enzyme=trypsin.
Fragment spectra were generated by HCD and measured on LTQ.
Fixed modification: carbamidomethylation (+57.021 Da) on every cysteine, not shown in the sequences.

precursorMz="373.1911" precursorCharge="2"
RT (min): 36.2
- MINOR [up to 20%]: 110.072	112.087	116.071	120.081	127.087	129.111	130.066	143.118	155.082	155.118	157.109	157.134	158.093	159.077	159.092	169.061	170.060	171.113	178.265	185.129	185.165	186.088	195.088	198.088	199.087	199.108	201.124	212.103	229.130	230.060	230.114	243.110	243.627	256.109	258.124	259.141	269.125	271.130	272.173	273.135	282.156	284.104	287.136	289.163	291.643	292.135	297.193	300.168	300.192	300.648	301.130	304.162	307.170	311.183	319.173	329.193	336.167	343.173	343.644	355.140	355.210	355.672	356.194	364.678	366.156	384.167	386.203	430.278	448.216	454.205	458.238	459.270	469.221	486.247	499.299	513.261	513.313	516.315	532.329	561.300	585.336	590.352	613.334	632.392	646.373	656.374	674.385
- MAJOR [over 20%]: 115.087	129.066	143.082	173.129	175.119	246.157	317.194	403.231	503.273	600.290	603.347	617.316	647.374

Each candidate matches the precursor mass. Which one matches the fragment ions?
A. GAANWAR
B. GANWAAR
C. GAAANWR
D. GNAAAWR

B, peptide GANWAAR. Series b and y, matched ions: 4 for A, 7 for B, 3 for C and 3 for D.

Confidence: 98%
Fragment ions:
- y1, 175.119
- y2, 246.157
- y3, 317.194
- y4, 503.273
- y5, 617.316
- b2, 129.066
- b3, 243.110
- y1-H2O, 157.109
- y1-NH3, 158.093
- y2-NH3, 229.130
- y3-NH3, 300.168
- y4-NH3, 486.247
- y4-NH3++, 243.627
- y5-NH3, 600.290
- y5-NH3++, 300.648
- y6-NH3++, 336.167
- prec-NH3++, 364.678
- Imm-R-NH3, 112.087
- Imm-W, 159.092